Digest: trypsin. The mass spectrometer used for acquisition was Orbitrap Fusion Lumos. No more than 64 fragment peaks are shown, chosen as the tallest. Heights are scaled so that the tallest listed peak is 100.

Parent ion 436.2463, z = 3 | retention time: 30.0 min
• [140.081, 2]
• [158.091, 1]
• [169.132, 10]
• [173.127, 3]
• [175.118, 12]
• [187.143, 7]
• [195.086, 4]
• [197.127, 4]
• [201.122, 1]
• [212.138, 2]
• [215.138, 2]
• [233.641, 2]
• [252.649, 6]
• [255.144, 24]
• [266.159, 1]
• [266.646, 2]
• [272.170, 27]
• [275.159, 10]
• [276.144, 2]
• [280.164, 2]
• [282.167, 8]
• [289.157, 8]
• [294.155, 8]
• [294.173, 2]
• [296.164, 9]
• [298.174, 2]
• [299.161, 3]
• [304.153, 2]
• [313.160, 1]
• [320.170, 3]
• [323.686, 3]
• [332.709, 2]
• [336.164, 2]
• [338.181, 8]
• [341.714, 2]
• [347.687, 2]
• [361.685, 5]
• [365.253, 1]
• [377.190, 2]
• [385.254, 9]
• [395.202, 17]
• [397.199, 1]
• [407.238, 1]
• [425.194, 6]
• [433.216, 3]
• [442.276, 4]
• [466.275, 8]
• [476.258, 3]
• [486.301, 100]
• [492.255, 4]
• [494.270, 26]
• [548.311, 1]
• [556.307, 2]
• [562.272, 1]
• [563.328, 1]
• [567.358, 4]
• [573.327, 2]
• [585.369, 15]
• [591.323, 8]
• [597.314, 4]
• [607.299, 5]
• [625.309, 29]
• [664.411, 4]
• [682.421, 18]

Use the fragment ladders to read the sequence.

The precursor sits at m/z 436.2463 with charge 3+, so the neutral mass is 1305.717 Da.

y series (read from the C-terminus; start 19.018, water plus a proton):
y1 175.118: +156.100 = R
y2 272.170: +97.052 = P
y3 385.254: +113.084 = L/I
y4 486.301: +101.047 = T
y5 585.369: +99.068 = V
y6 682.421: +97.052 = P
Taking the last y ion from MH+ leaves 624.30 = a gap of unknown composition

From the N-terminus, the b series, with one proton (1.007) as its origin:
b2 201.122: +200.115 = a gap that could be L/I + S, or T + V
b3 338.181: +137.059 = H
b4 395.202: +57.021 = G
b5 494.270: +99.068 = V
b6 625.309: +131.039 = M

Combined: [gap 200.115]HGVMPVTLPR. These steps give only the mass of each gap. I and L are not distinguished.

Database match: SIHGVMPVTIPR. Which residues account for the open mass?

The gap of 200.115 is SI, calculated 200.116.
Peptide mass: 1305.723 Da (calculated).

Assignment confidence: 99%
Peaks accounted for: y4 (486.30), b6 (625.31), y2 (272.17), b5 (494.27), y2-NH3 (255.14), y6 (682.42), b4 (395.20), y5 (585.37), y1 (175.12), PV-CO internal (169.13), y3 (385.25), a5 (466.28), b3 (338.18), HGV internal (294.16), TI-CO internal (187.14), HGVM internal (425.19), b7^2 (361.69), b6-H2O (607.30), HG internal (195.09), y5-H2O (567.36), a6 (597.31), y6-H2O (664.41), PV internal (197.13), a2 (173.13), b5-H2O (476.26), b3-H2O (320.17), PVT-H2O internal (280.16), y6^2 (341.71), y6-H2O^2 (332.71), PVT internal (298.17), TI internal (215.14), b6-H2O^2 (304.15), b4-H2O (377.19), y7^2 (407.24), y1-NH3 (158.09), b2 (201.12), b6^2 (313.16)